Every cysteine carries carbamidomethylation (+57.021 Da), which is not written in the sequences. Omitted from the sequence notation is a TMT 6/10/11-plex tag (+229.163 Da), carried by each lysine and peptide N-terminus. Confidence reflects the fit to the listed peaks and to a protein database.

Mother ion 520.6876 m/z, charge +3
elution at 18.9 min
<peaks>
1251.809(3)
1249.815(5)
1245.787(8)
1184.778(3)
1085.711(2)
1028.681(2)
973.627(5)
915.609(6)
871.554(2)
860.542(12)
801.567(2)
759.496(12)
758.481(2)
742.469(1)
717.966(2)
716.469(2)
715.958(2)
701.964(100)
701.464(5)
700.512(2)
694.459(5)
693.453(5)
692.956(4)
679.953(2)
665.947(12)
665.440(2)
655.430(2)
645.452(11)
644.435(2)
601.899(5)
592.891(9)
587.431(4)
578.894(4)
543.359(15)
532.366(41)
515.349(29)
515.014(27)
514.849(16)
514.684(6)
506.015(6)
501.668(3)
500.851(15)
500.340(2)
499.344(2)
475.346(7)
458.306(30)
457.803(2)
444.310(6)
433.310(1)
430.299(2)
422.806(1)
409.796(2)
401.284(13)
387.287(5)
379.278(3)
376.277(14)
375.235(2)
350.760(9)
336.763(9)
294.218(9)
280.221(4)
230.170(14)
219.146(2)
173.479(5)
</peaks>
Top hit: KITNIGVK - very strong, 99%
Molecular formula: C63[13C]12H133N14[15N]3O17; Calculated mass: 1559.0379 Da; Share of listed intensity explained: 55%; Cleavages seen: 7 of 7; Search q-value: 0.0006; Neutral mass: 1559.041 Da; Order not shown by the fragments: none
Peak assignments:
whole tag: 230.170
b(1)^2: 294.218
b(2)^2: 350.760
y(1): 376.277
b(3)^2: 401.284
b(4)^2: 458.306
y(2): 475.346
p-H2O^3: 514.684
b(5)^2: 514.849
p-NH3^3: 515.014
p-NH3^3+i: 515.349
y(3): 532.366
b(6)^2: 543.359
b(1): 587.431
b(7)^2: 592.891
y(4): 645.452
b(2): 700.512
y(5)-NH3: 742.469
y(5): 759.496
b(3): 801.567
y(6): 860.542
b(4): 915.609
y(7): 973.627
b(5): 1028.681
b(6): 1085.711
b(7): 1184.778

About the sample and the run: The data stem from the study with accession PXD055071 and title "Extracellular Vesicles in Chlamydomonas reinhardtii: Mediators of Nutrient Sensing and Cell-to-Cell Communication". The biological material was derived from Chlamydomonas reinhardtii. The sample: material: extracellular vesicles from culture medium. The sample was digested using trypsin. The peptide ions were fragmented by HCD; the mass spectrometer was Orbitrap Fusion.